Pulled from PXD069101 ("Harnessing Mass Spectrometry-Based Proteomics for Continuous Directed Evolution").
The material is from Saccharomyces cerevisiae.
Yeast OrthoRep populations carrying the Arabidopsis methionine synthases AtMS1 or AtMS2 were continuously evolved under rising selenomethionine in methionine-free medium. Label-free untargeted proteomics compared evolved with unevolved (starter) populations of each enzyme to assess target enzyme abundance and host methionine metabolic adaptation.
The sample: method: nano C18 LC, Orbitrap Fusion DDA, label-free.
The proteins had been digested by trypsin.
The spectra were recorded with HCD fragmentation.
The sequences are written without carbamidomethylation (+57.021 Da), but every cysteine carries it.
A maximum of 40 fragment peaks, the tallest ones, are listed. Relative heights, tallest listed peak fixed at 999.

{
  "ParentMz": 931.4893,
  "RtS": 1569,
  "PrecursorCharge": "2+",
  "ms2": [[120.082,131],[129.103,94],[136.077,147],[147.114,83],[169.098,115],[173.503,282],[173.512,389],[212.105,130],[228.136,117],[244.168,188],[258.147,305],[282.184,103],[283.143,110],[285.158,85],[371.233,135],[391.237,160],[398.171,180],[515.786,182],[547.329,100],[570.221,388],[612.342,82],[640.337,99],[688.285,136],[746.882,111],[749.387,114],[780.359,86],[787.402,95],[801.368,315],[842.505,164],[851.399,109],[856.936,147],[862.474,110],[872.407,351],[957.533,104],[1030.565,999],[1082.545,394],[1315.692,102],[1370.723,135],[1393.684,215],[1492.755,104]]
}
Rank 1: QSYIGENIDPLVELSGK (65%) / something else (35%)
Measured neutral mass: 1860.964 Da
Peaks accounted for: y1-H2O 129.10, Imm-Y 136.08, y1 147.11, y8 842.51, y9 957.53, y13 1370.72